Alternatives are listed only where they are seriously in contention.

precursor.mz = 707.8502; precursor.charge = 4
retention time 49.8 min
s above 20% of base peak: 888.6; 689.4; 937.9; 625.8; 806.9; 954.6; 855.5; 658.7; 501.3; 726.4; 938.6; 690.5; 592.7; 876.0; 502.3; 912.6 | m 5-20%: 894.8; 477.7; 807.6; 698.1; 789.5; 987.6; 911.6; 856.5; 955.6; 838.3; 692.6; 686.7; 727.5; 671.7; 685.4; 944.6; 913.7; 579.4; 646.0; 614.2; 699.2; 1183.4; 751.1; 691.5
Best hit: VEHIN[Deamidated]LHPELDGQEYVVEFDFLGK (50%); or VEHINLHPELDGQ[Deamidated]EYVVEFDFLGK (35%)
Too few site-determining ions to place the modification firmly.
Protein match: DNA topoisomerase 1 (TOP1, P11387)
Position in protein: 509-532
Measured neutral mass: 2827.372 Da
Fragment matches under the best match:
- b15++, 888.6
- b6-H2O, 689.4
- b16++, 937.9
- b16+++, 625.8
- b14++, 806.9
- y8, 954.6
- y7, 855.5
- b17+++, 658.7
- y6, 726.4
- b6-H2O 13C, 690.5
- b10++ or b15+++, 592.7
- b22+++, 876.0
- y8++, 477.7
- b17++, 987.6
- y7 13C, 856.5
- y8 13C, 955.6
- b21+++ or y7-NH3, 838.3
- y6 13C, 727.5
- y16++, 944.6
- y5, 579.4
- b20++, 1183.4
- b19+++, 751.1

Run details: The sample originates from Homo sapiens. The sample: strain: HEK293T; material: cells; treatment: bait: MALAT1-targeting guide RNA; method: CARPID proximity labelling, LC-MS/MS. Digested with trypsin. Fragment masses are of low resolution, good to about 0.5 m/z.